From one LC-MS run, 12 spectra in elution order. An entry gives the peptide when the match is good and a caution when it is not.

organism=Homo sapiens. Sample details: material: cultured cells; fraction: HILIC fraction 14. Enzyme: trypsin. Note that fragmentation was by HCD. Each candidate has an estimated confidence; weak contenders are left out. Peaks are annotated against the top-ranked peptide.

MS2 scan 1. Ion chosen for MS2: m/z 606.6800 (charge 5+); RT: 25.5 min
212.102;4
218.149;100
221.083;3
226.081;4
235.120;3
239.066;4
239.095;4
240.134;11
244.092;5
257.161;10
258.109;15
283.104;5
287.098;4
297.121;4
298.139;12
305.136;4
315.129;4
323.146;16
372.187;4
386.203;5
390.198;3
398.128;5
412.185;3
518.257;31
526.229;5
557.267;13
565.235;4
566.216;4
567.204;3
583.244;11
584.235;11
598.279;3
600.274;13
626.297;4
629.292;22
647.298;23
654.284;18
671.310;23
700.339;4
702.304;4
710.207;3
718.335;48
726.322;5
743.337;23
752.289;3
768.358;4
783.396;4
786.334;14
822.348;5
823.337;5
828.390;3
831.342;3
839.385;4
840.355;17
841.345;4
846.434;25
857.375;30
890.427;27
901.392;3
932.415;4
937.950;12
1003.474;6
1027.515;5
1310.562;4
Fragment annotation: 218.149 y2 +AK; 390.198 y4 +GD; 518.257 y6 +GA; 647.298 y7 +E; 718.335 y8 +A; 846.434 y9 +K; 258.109 b3 +ADA; 315.129 b4 +G; 629.292 b7 +KEG; 743.337 b8 +N; 857.375 b9 +N; 372.187 y4-18; 1027.515 y11-18; 297.121 b4-18; 840.355 b9-17; 212.102 internal NP; 244.092 internal DQ; 257.161 internal QK; 298.139 internal PAE; 386.203 internal AGKE; 412.185 internal NPAE
Call: ADAGKEGNNPAEN(+0.98)GDAKTDQAQKAEGAGDAK, 0.70 or ADAGKEGNNPAENGDAKTDQAQKAEGAGDAK via the M+1 peak, 0.05 or ADAGKEGNNPAENGDAKTDQ(+0.98)AQKAEGAGDAK, 0.05
Protein: Non-histone chromosomal protein HMG-17 (HMGN2, P05204) | Protein positions: 60-90

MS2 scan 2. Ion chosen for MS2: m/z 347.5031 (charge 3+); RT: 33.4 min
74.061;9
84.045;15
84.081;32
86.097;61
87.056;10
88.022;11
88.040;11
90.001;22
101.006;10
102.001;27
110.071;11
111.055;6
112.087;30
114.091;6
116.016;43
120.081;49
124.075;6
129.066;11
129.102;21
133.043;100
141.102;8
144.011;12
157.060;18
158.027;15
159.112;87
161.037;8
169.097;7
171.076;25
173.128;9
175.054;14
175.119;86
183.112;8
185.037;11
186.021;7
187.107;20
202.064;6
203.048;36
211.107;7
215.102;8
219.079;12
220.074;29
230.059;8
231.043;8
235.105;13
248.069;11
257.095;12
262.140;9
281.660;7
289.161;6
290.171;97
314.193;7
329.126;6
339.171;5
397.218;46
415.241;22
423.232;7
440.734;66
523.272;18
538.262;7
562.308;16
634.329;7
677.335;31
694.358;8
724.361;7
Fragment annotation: 175.119 y1 +R; 290.171 y4(2+) +FTR; 694.358 y5 +D; 397.218 y6(2+) +V; 440.734 y7(2+) +S; 248.069 b2 +C(+57.02)S; 314.193 y2-17; 415.241 y3-17; 562.308 y4-17; 281.660 y4-17(2+); 677.335 y5-17; 339.171 y5-17(2+); 230.059 b2-18; 329.126 b3-18; 133.043 a1; 220.074 a2; 159.112 internal SV-28; 169.097 internal SV-18; 187.107 internal SV; 215.102 internal VD; 74.061 T immonium; 88.040 D immonium; 112.087 R-17 immonium; 120.081 F immonium
Call: C(+57.02)SVDFTRR, 0.99
Theoretical neutral mass: 1039.4869 Da | Mass error: +0.5 ppm | Protein: Leukotriene A-4 hydrolase (LTA4H, P09960) | Protein positions: 26-33

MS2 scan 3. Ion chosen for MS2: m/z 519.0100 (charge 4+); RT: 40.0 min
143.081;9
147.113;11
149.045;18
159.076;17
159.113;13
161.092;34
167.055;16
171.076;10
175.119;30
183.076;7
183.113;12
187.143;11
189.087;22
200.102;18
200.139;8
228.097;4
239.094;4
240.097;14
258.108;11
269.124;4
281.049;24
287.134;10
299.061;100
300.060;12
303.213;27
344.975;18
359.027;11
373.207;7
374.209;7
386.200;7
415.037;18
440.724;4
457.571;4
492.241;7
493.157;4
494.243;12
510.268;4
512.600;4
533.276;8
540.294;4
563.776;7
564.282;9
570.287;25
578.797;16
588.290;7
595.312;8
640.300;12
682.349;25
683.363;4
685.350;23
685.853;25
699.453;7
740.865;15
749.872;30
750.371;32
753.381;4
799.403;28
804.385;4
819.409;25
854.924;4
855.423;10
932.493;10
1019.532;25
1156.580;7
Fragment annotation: 175.119 y1 +R; 303.213 y2 +K; 595.312 y4 +YE; 682.349 y5 +S; 819.409 y6 +H; 932.493 y7 +L; 1019.532 y8 +S; 510.268 y8(2+); 1156.580 y9 +H; 578.797 y9(2+); 386.200 y9(3+); 685.350 y12(2+) +GGV; 749.872 y13(2+) +E; 799.403 y14(2+) +V; 533.276 y14(3+); 189.087 b2 +TS; 570.287 y9-17(2+); 740.865 y13-18(2+); 854.924 y15-17(2+); 171.076 b2-18; 258.108 b3-18; 161.092 a2; 159.076 internal SA; 200.102 internal AQ; 269.124 internal SAQ-18; 287.134 internal SAQ; 685.853 y12(2+) 13C; 750.371 y13(2+) 13C; 855.423 y15-17(2+) 13C
Call: TSSAQVEGGVHSLHSYEKR via the M+1 peak, 0.90
Theoretical neutral mass: 2071.0083 Da | Protein: Inosine-5'-monophosphate dehydrogenase 2 (IMPDH2, P12268) | Protein positions: 494-512

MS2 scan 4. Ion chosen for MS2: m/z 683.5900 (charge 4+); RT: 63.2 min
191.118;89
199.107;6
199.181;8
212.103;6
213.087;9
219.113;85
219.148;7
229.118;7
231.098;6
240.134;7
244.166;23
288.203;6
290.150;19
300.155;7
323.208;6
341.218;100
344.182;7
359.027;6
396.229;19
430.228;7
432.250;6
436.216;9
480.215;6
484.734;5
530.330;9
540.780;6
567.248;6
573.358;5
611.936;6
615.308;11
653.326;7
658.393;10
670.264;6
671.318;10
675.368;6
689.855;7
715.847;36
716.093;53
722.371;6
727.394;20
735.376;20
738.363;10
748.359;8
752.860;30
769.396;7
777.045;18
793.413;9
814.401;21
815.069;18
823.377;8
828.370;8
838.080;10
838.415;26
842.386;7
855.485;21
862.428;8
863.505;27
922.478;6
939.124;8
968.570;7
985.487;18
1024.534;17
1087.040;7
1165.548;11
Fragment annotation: 244.166 y2 +PK; 341.218 y3 +P; 727.394 y6 +EKE; 855.485 y7 +K; 968.570 y8 +I; 738.363 y18(3+); 814.401 y20(3+) +LD; 838.080 y21(3+) +A; 219.113 b2 +FA; 290.150 b3 +A; 323.208 y3-18; 191.118 a2; 229.118 internal LD; 300.155 internal ALD; 838.415 y21(3+) 13C
Call: FAALDNEEEDKEEEIIKEKEPPK via the M+1 peak, 0.90
Theoretical neutral mass: 2729.3283 Da | Protein: ATP-binding cassette sub-family F member 1 (ABCF1, Q8NE71) | Protein positions: 193-215

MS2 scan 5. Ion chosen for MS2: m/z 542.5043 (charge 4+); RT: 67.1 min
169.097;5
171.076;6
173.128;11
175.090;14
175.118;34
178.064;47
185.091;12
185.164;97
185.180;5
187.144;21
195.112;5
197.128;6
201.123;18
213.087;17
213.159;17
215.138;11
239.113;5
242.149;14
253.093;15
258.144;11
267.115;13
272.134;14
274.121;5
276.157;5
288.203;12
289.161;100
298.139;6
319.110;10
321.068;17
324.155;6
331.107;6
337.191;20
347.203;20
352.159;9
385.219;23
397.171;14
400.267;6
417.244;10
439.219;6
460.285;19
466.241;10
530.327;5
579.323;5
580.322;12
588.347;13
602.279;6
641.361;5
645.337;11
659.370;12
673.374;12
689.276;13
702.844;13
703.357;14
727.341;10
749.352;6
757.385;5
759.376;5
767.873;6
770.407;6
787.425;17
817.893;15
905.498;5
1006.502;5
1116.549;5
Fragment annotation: 175.118 y1 +R; 289.161 y2 +N; 673.374 y5 +LRD; 337.191 y5(2+); 645.337 y10(2+); 702.844 y11(2+) +D; 817.893 y13(2+) +TE; 213.159 b2 +VI; 272.134 y2-17; 185.164 a2; 385.219 internal DLR
Call: VIC(+57.02)C(+57.02)TEDMLEKDLRDNR, 0.90
Theoretical neutral mass: 2165.9868 Da | Mass error: +0.6 ppm | Protein: Methylthioribose-1-phosphate isomerase (MRI1, Q9BV20) | Protein positions: 125-141

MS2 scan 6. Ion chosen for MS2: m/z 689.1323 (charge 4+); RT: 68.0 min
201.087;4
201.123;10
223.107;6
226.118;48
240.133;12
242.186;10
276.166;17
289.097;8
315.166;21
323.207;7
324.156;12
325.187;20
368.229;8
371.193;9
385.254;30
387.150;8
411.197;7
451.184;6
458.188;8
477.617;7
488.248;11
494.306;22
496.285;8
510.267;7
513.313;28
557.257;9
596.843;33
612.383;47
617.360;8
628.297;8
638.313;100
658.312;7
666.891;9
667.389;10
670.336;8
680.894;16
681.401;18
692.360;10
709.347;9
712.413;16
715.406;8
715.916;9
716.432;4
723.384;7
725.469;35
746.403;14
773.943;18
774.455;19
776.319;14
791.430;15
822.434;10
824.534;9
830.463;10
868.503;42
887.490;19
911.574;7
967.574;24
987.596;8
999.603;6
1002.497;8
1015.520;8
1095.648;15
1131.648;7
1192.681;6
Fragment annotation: 385.254 y3 +PLR; 513.313 y4 +Q; 612.383 y5 +V; 725.469 y6 +L; 824.534 y7 +V; 911.574 y8 +S; 1095.648 y10 +PS; 773.943 y14(2+); 242.186 b2 +KL; 692.360 b6; 791.430 b7 +V; 368.229 y3-17; 496.285 y4-17; 323.207 internal KPP; 325.187 internal VQP; 371.193 internal PSSV; 451.184 internal SYAE
Call: KLSYAEVC(+57.02)QKPPKEPSSVLVQPLR, 0.90
Theoretical neutral mass: 2752.4946 Da | Mass error: +2.0 ppm | Protein: La-related protein 4 (LARP4, Q71RC2) | Protein positions: 616-639

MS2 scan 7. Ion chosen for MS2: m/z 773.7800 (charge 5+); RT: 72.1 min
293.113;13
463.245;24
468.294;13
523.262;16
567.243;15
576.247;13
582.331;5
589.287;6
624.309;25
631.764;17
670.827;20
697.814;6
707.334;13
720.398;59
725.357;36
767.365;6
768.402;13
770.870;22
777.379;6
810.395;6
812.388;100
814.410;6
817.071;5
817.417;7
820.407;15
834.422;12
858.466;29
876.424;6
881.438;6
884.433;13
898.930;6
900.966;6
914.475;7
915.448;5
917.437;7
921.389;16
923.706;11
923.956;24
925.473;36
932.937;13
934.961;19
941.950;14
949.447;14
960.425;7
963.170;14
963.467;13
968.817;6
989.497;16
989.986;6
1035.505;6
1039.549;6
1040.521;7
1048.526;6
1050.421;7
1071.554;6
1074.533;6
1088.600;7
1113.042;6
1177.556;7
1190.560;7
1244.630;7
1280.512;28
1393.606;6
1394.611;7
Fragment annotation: 463.245 y3 +C(+57.02)RK; 834.422 y6 +KQD; 949.447 y7 +D; 1048.526 y8 +V; 1177.556 y9 +E; 589.287 y9(2+); 670.827 y10(2+) +Y; 770.870 y12(2+) +SI; 820.407 y13(2+) +V; 884.433 y14(2+) +Q; 934.961 y15(2+) +T; 968.817 y24(3+); 960.425 b9; 777.379 b14(2+); 941.950 b17(2+) +QNS; 1113.042 b20(2+) +ITQ; 932.937 b17-18(2+); 989.497 b18-18(2+); 989.986 b18-17(2+)
Call: ATTEDRNTALETLHQNSITQVSIYEVDKQDC(+57.02)RK via the M+1 peak, 0.70 or ATTEDRNTALETLHQN(+0.98)SITQVSIYEVDKQDC(+57.02)RK, 0.15 or ATTEDRNTALETLHQ(+0.98)NSITQVSIYEVDKQDC(+57.02)RK, 0.05
Protein: Actin-related protein 2/3 complex subunit 1A (ARPC1A, Q92747) | Protein positions: 310-342

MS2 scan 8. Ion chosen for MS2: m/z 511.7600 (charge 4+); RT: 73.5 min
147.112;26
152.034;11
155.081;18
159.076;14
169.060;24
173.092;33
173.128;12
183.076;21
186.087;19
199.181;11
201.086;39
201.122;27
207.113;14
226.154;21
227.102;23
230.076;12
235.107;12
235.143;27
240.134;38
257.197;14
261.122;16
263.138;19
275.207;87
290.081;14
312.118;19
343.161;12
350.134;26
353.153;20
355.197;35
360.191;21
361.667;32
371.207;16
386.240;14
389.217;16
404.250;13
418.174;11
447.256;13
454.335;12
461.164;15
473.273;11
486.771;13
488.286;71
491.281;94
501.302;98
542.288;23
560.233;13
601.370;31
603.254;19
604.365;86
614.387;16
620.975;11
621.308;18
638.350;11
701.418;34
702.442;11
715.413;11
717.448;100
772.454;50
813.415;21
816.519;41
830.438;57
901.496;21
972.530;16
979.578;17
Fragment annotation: 147.112 y1 +K; 275.207 y2 +K; 404.250 y3 +E; 491.281 y4 +S; 604.365 y5 +L; 717.448 y6 +L; 816.519 y7 +V; 979.578 y8 +Y; 389.217 y10(3+) +DA; 186.087 b2 +GQ; 603.254 b5 +KC(+57.02)E; 257.197 y2-18; 386.240 y3-18; 473.273 y4-18; 638.350 y11-18(2+); 169.060 b2-17; 350.134 internal DAY; 418.174 internal KC(+57.02)E; 447.256 internal AYVL
Call: GQKC(+57.02)EFQDAYVLLSEKK via the M+1 peak, 0.85
Theoretical neutral mass: 2042.0143 Da | Protein: 60 kDa heat shock protein, mitochondrial (HSPD1, P10809) | Protein positions: 234-250

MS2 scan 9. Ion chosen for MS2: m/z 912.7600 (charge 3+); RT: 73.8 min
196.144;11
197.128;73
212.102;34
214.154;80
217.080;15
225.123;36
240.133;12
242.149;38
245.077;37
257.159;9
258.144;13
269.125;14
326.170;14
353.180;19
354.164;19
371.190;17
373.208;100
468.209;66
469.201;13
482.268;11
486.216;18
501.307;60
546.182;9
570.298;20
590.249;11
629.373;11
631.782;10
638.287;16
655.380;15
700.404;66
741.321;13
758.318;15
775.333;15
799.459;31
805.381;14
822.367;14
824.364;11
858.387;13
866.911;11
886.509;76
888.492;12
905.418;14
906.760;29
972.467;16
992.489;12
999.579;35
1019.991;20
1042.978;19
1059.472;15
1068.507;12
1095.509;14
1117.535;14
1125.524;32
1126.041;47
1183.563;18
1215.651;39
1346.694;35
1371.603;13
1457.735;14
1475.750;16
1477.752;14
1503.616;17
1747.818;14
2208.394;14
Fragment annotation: 373.208 y3 +PEK; 501.307 y4 +K; 629.373 y5 +Q; 700.404 y6 +A; 799.459 y7 +V; 886.509 y8 +S; 999.579 y9 +L; 1215.651 y11 +SE; 1346.694 y12 +M; 1475.750 y13 +E; 1019.991 y19(2+); 1126.041 y21(2+) +PN(+0.98); 1183.563 y22(2+) +D; 242.149 b2 +QL; 371.190 b3 +E; 486.216 b4 +D; 258.144 y2-18; 1457.735 y13-18; 1068.507 y20-18(2+); 1117.535 y21-17(2+); 225.123 b2-17; 353.180 b3-18; 354.164 b3-17; 468.209 b4-18; 469.201 b4-17; 1503.616 b14-18; 214.154 a2; 906.760 parent-18(3+); 217.080 internal SE; 245.077 internal ED; 257.159 internal QK
Call: QLEDPN(+0.98)GSFSNAEMSELSVAQKPEK, 0.98
Theoretical neutral mass: 2735.2596 Da | Mass error: -0.5 ppm | Protein: Zinc finger CCCH domain-containing protein 14 (ZC3H14, Q6PJT7) | Protein positions: 572-596

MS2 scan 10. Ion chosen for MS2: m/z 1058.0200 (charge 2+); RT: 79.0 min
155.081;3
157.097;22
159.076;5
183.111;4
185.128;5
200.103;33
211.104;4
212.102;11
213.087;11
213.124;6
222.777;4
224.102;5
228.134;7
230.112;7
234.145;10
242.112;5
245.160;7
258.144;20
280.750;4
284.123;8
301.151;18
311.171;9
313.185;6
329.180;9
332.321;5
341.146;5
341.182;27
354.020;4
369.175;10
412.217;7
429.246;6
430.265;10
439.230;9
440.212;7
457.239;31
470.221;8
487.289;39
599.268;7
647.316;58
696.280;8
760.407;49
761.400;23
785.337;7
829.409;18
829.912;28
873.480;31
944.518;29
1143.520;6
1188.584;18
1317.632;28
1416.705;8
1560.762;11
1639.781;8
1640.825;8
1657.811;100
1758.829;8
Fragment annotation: 234.145 y2 +SK; 430.265 y4 +PV; 487.289 y5 +G; 647.316 y6 +C(+57.02); 760.407 y7 +L; 873.480 y8 +L; 944.518 y9 +A; 1188.584 y11 +ED; 1317.632 y12 +E; 1416.705 y13 +V; 1560.762 y15 +GS; 1657.811 y16 +P; 829.409 y16(2+); 1758.829 y17 +T; 157.097 b2 +GV; 228.134 b3 +A; 457.239 b5 +QT; 1639.781 y16-18; 439.230 b5-18; 440.212 b5-17; 429.246 a5; 155.081 internal PG; 185.128 internal AL; 200.103 internal AQ; 212.102 internal QT-18; 224.102 internal PGS-18; 230.112 internal QT; 242.112 internal PGS; 301.151 internal AQT; 341.182 internal PGSV; 470.221 internal PGSVE; 599.268 internal PGSVEE; 829.912 y16(2+) 13C
Call: GVAQTPGSVEEDALLC(+57.02)GPVSK via the M+1 peak, 0.90
Theoretical neutral mass: 2113.0361 Da | Protein: Mitochondrial genome maintenance exonuclease 1 (MGME1, Q9BQP7) | Protein positions: 64-84

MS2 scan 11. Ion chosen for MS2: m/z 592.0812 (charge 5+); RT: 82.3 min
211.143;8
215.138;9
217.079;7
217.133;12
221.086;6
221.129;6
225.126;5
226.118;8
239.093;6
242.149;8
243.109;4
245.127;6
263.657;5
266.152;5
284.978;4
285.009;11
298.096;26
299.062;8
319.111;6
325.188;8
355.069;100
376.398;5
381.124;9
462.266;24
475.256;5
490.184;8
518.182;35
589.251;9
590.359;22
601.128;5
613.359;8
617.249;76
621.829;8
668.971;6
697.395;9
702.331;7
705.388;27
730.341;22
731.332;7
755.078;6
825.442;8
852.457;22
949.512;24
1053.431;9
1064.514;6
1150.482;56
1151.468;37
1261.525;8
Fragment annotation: 462.266 y4; 590.359 y5 +K; 705.388 y6 +D; 852.457 y7 +F; 949.512 y8 +P; 475.256 y8(2+); 298.096 b2 +HC(+57.02); 518.182 b4 +GY; 617.249 b5 +V; 730.341 b6 +L; 490.184 a4; 589.251 a5; 381.124 internal C(+57.02)GY
Call: HC(+57.02)GYVLQPSTMRDEAFDPFDKSSLR, 0.90
Theoretical neutral mass: 2955.3644 Da | Mass error: +1.8 ppm | Protein: 1-phosphatidylinositol 4,5-bisphosphate phosphodiesterase gamma-1 (PLCG1, P19174) | Protein positions: 1059-1083

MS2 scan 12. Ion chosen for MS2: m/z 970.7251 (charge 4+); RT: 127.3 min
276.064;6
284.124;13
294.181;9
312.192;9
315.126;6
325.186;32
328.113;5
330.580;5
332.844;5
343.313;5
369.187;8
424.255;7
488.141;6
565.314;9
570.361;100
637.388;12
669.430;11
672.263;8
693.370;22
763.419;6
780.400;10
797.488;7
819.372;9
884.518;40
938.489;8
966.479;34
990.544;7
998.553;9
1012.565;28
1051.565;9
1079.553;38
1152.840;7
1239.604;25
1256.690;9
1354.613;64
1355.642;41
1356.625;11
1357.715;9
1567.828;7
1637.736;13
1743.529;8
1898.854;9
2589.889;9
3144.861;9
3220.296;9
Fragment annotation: 570.361 y5; 669.430 y6 +V; 797.488 y7 +Q; 884.518 y8 +S; 1012.565 y9 +Q; 1256.690 y11 +ML; 369.187 b3 +(-17.03)-QTR; 565.314 b5 +PV; 693.370 b6 +Q; 780.400 b7 +S; 966.479 b8 +W; 1079.553 b9 +L; 1239.604 b10 +C(+57.02); 1354.613 b11 +D; 1637.736 b14 +PDA; 819.372 b14(2+); 938.489 a8; 1051.565 a9; 276.064 internal C(+57.02)D; 284.124 internal PDA; 294.181 internal TPL-18; 312.192 internal TPL; 325.186 internal PVQ; 328.113 internal DPD; 424.255 internal VPNI; 488.141 internal C(+57.02)DPD; 672.263 internal PDAMEQ
Call: (-17.03)-QTRPVQSWLC(+57.02)DPDAMEQGETPLTMLQSQVPNIVK, 0.90
Theoretical neutral mass: 3878.8641 Da | Mass error: +1.8 ppm | Protein: Cullin-associated NEDD8-dissociated protein 1 (CAND1, Q86VP6) | Protein positions: 404-437